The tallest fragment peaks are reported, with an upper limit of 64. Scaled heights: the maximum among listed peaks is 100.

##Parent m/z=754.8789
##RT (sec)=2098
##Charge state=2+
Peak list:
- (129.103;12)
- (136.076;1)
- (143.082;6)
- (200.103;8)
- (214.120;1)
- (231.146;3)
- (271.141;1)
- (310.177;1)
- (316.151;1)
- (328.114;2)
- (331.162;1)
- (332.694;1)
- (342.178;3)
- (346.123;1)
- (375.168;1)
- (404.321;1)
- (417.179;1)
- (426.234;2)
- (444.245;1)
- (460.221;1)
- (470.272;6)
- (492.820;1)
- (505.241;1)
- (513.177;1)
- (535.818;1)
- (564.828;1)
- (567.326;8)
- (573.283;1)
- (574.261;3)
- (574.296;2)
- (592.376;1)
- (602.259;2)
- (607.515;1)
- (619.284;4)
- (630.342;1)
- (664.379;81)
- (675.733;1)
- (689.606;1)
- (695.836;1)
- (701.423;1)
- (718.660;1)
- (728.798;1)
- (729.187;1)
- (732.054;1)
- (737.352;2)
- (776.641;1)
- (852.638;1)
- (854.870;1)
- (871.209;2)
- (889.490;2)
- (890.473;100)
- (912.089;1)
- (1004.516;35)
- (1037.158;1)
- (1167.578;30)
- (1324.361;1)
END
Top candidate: AAAQYNPEPPPPRT
How sure: 0.99
Other candidates: nothing close
Mods: none
Error: +0.9 ppm
Intensity explained: 81%
Bonds covered: 8 of 13
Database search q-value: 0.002
Protein: Calpain small subunit 1 (CAPNS1, P04632)
Measured neutral mass: 1507.743 Da
Order not fixed by the main ion series: P7-E8, P11-T14
Matched peaks: 136.076: Y immonium | 143.082: b2 | 200.103: internal AQ | 214.120: b3 | 271.141: internal AAQ | 342.178: b4 | 375.168: internal YNP | 470.272: y4 | 505.241: b5 | 567.326: y5 | 602.259: b6-NH3 | 619.284: b6 | 664.379: y6 | 890.473: y8 | 1004.516: y9 | 1167.578: y10

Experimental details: Derived from Homo sapiens. Sample conditions: material: lung tumor tissue; clinical group: non-small cell lung carcinoma; extract: MHC class I immunoprecipitation (W6/32), eluted peptides. Measurement was carried out with no protease digestion. What were the spectra measured on? orbitrap.